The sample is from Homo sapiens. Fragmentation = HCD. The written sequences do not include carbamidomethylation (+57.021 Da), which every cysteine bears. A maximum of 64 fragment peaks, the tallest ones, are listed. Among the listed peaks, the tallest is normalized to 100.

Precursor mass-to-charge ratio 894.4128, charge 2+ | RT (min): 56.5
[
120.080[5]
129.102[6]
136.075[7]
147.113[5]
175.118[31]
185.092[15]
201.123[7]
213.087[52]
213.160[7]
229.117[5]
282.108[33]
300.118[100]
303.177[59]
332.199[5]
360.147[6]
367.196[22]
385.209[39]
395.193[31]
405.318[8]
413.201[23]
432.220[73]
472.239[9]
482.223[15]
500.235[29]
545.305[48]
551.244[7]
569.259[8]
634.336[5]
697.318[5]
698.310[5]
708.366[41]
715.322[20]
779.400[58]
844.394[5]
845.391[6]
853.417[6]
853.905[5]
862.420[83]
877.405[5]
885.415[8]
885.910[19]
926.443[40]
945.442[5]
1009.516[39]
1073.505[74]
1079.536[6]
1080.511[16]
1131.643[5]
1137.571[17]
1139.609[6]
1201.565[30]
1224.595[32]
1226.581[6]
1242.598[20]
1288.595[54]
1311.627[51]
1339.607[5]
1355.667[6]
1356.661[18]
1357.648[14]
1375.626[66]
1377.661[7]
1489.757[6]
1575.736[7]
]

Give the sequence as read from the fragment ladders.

The precursor appears at m/z 894.4128 with charge 2+; its neutral mass is 1786.811 Da.

y series (read from the C-terminus; start 19.018, water plus a proton):
y1 175.118: +156.100 = R
y2 303.177: +128.059 = Q
y3 432.220: +129.043 = E
y4 545.305: +113.085 = L/I
y5 708.366: +163.061 = Y
y6 779.400: +71.034 = A
y7 926.443: +147.043 = M(+15.99)
y8 1073.505: +147.062 = F
y9 1201.565: +128.060 = Q
y10 1288.595: +87.030 = S
y11 1375.626: +87.031 = S
y13 1575.736: +200.110 = possibly L/I + S, or T + V (order not shown)
From the last y ion up to MH+: 212.08 = possibly D + P (order not shown)

For the b series, read from the N-terminus and start from a proton (1.007):
b2 213.087: +212.080 = possibly D + P (order not shown)
b3 300.118: +87.031 = S
b4 413.201: +113.083 = L/I
b5 500.235: +87.034 = S
b7 715.322: +215.087 = possibly N + T, or Q + S (order not shown)

The steps fix <212.080>SLSSQFM(ox)AYLEQR, where a mass stands for residues that they leave open. Any L could be I.

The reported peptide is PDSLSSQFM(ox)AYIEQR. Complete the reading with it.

212.080 Da is PD, whose residues add up to 212.080.
Peptide mass: 1786.820 Da (calculated).

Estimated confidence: 99%
Matched peaks:
120.080 → imm. F
136.075 → imm. Y
175.118 → y1
185.092 → a2
201.123 → int. SL
213.087 → b2
282.108 → b3-H2O
300.118 → b3
303.177 → y2
385.209 → a4
395.193 → b4-H2O
413.201 → b4
432.220 → y3
472.239 → a5
482.223 → b5-H2O
500.235 → b5
545.305 → y4
569.259 → b6-H2O
697.318 → b7-H2O
708.366 → y5
715.322 → b7
779.400 → y6
862.420 → precursor-CH4SO^2+
885.415 → precursor-H2O^2+
926.443 → y7
1073.505 → y8
1137.571 → y9-CH4SO
1201.565 → y9
1224.595 → y10-CH4SO
1288.595 → y10
1311.627 → y11-CH4SO
1375.626 → y11
1575.736 → y13